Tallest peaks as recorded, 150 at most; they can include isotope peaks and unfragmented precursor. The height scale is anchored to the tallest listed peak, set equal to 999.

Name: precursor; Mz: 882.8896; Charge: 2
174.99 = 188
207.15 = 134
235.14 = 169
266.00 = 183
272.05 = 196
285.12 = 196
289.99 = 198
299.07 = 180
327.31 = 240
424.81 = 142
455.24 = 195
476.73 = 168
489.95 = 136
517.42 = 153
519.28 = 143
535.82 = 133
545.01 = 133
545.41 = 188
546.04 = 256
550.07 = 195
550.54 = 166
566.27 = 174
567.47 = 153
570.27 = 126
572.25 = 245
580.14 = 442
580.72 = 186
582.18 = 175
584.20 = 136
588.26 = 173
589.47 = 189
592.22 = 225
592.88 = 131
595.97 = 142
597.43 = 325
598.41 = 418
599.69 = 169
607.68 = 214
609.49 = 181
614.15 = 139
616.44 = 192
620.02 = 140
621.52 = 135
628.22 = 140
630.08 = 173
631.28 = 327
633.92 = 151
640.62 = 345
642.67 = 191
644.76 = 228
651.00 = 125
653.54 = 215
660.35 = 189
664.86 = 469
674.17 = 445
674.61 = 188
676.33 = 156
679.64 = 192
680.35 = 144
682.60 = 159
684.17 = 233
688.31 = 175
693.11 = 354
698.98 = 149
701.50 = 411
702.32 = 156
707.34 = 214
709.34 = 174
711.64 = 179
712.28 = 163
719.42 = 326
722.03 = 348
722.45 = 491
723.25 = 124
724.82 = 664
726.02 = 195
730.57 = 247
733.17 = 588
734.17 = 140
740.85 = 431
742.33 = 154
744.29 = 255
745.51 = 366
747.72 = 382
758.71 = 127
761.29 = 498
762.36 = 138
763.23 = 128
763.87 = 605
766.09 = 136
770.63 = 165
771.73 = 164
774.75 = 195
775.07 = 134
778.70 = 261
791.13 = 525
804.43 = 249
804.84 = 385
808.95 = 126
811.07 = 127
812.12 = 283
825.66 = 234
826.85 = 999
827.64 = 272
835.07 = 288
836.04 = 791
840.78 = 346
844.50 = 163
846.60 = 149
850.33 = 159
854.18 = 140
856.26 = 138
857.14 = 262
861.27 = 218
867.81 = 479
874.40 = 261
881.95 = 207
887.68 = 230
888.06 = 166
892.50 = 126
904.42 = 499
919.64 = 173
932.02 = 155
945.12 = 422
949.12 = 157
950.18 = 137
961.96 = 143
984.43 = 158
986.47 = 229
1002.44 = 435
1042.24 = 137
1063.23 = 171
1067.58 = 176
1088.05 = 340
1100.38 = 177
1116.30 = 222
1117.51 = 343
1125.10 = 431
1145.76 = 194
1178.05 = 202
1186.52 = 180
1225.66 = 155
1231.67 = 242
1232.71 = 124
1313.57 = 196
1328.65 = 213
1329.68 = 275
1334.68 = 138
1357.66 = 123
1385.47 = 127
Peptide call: M(+15.99)SDSPNDQLSEEQIR
Conf.: 99%
Formula: C69H113N21O31S
Calculated mass: 1763.7632 Da
Mass error: +0.8 ppm
Backbone bonds with an ion: 10 of 14
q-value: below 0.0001
Source protein: von Willebrand factor, type A (Tery_3334, Q10Z87)
Protein positions: 422-436
Order not fixed by the main ion series: M1-S2, D3-S4, E12-I14
Marked peaks: 174.99 y1, 545.41 y4, 674.17 y5, 761.29 y6, 874.40 y7, 1002.44 y8, 1117.51 y9, 1231.67 y10, 1328.65 y11, 664.86 y11 2+, 235.14 b2, 630.08 b6-H2O, 207.15 a2, 762.36 y6 isotope, 1232.71 y10 isotope

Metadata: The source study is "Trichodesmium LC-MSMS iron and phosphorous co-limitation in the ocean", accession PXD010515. This sample is of Trichodesmium erythraeum IMS101 origin. Sample conditions: strain: IMS101. The peptides result from digestion with trypsin. Which instrument? Orbitrap Fusion. Low-resolution MS/MS; allow 0.5 m/z on fragment masses.